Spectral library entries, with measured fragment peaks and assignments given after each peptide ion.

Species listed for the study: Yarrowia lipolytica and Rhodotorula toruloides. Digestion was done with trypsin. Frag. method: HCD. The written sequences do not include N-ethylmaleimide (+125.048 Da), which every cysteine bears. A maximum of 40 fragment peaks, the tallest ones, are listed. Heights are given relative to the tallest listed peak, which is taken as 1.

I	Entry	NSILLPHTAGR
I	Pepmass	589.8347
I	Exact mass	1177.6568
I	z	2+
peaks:
> 110.071/0.04 = Imm-H
> 115.086/0.03
> 116.070/0.05
> 143.081/0.09
> 161.092/0.03
> 169.097/0.03
> 174.087/0.04 = a2
> 175.119/0.04 = y1
> 178.316/0.03
> 202.083/0.12 = b2
> 214.119/0.11
> 227.176/0.04 = int IL
> 234.145/0.03
> 285.193/0.05
> 287.173/0.03 = a3
> 297.157/0.12 = b3-H2O
> 313.188/0.05
> 315.167/0.32 = b3
> 319.673/0.07 = y6^2+
> 376.215/0.05 = y7^2+
> 410.240/0.05 = b4-H2O
> 428.252/0.21 = b4
> 432.759/0.03 = y8^2+
> 489.301/0.05 = y9^2+
> 517.229/0.06
> 567.783/0.04
> 638.340/1.00 = y6
> 639.330/0.05
> 680.294/0.05
> 727.386/0.04
> 751.425/0.26 = y7
> 752.330/0.09
> 789.384/0.04
> 864.507/0.34 = y8
> 865.421/0.12
> 939.470/0.10
> 964.484/0.05
> 977.591/0.08 = y9
> 1035.524/0.03
> 1070.521/0.03
Probability: 99%

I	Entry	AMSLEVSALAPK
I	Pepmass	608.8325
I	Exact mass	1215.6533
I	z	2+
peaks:
> 110.070/0.04
> 127.086/0.38
> 136.075/0.08
> 147.112/0.06 = y1
> 173.127/0.20 = int SL-CO
> 175.089/0.46 = a2
> 178.318/0.17
> 201.122/0.11 = int SL
> 203.084/0.28 = b2
> 215.137/0.08 = int LE-CO
> 219.079/0.07 = int MS
> 221.074/0.05
> 226.153/0.05 = y2-H2O
> 243.132/0.07 = int LE
> 244.164/0.31 = y2
> 272.105/0.18 = b3-H2O
> 290.115/0.16 = b3
> 315.203/0.21 = y3
> 330.167/0.05 = int SLE
> 357.194/0.07
> 360.194/0.07
> 378.202/0.08
> 383.188/0.04
> 385.188/0.09 = b4-H2O
> 430.907/0.04
> 498.788/0.06 = y10-H2O^2+
> 499.321/0.07 = y5
> 586.354/0.37 = y6
> 685.423/0.44 = y7
> 700.399/0.05
> 771.421/0.04
> 803.430/0.04
> 804.429/0.05
> 806.421/0.05
> 814.464/0.73 = y8
> 927.551/0.32 = y9
> 968.486/0.05
> 973.518/0.05
> 1014.580/1.00 = y10
> 1102.549/0.04
Probability: 99%